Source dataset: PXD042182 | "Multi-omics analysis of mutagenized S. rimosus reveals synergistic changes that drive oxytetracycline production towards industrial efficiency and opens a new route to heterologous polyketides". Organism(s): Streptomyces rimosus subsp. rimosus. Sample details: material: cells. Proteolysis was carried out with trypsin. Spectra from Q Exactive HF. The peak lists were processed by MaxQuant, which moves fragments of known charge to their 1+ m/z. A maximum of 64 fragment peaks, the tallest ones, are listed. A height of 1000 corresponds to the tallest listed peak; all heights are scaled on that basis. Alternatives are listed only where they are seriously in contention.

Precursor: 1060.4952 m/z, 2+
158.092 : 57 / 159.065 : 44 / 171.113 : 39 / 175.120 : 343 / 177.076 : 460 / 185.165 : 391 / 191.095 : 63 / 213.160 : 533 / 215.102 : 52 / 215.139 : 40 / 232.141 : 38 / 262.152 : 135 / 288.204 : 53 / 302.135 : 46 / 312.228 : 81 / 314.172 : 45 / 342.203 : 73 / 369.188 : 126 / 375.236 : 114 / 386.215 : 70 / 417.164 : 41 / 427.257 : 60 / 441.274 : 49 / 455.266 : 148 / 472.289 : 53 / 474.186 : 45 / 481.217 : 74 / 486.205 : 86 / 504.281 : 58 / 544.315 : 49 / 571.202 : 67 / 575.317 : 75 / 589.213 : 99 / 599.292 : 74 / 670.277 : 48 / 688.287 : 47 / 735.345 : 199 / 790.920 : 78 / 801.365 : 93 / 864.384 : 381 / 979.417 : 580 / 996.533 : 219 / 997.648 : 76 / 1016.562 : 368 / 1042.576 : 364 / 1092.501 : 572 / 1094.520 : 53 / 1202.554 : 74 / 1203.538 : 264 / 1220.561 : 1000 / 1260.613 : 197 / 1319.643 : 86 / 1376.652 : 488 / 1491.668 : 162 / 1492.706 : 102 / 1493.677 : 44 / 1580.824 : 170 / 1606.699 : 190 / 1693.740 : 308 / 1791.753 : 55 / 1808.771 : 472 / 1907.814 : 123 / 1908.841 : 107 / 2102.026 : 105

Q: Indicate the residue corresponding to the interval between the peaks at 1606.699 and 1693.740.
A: The gap comes to 87.041. The residue that fits is serine (S), residue mass 87.032.

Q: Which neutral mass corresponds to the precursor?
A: The expression (m/z − 1.00728) × 2 evaluates to 2118.976 Da.

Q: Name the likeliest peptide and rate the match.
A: IVVDSDDGVQLDEC[+57.0215]AELSR, probability 0.99

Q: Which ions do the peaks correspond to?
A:
175.120,y1
262.152,y2
375.236,y3
504.281,y4
575.317,y5
735.345,y6
864.384,y7
979.417,y8
1092.501,y9
1220.561,y10
1319.643,y11
1376.652,y12
1491.668,y13
1606.699,y14
1693.740,y15
1808.771,y16
213.160,b2
312.228,b3
427.257,b4
801.365,b8
158.092,y1-NH3
1202.554,y10-H2O
1203.538,y10-NH3
1791.753,y16-NH3
185.165,a2
215.102,internal-VD
302.135,internal-VDS
314.172,internal-VVD
417.164,internal-VDSD

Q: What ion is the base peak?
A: m/z 1220.561 is assigned as y10, that is, the last 10 residues (QLDECAELSR), charge 1+.

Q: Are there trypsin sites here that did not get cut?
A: No.

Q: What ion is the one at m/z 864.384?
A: Peak m/z 864.384 -> y7: the last 7 residues (ECAELSR), charge 1+.